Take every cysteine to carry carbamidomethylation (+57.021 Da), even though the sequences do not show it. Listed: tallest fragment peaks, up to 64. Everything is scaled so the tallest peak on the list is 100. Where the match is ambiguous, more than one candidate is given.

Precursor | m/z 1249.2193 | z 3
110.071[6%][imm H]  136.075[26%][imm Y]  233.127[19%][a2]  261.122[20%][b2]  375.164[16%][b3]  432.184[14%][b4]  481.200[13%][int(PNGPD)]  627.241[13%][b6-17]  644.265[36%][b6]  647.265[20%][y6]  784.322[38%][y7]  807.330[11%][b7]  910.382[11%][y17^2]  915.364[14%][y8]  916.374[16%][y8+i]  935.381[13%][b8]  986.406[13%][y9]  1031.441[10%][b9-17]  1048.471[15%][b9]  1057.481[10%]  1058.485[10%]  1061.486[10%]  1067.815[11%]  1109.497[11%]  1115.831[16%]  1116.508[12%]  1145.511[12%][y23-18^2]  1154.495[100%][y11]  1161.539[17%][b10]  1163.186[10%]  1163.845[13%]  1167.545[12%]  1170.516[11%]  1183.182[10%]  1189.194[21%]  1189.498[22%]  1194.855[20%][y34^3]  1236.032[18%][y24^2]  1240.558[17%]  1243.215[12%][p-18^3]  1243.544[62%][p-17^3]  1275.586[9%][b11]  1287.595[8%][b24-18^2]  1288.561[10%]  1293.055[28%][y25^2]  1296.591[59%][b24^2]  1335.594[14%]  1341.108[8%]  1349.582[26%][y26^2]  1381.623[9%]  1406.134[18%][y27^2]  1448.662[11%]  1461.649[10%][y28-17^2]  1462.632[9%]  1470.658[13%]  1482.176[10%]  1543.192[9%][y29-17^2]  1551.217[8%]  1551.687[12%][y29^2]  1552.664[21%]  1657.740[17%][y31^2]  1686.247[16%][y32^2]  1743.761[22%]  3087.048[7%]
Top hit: YPNGPDYQLLNYGSGSSLSGSYRDPAAMHTGSYGY
Assignment confidence: 90%
Modifications: none | Calculated mass: 3744.6427 Da | Intensity explained: 70% | Cleavages seen: 16 of 34 | Protein's organism: Homo sapiens | Residues whose order the peaks leave open: P5-D6, Y12-L18, S19-D24, P25-A26, T30-Y35

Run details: Sampled organism(s): Homo sapiens. The data were collected using HCD fragmentation.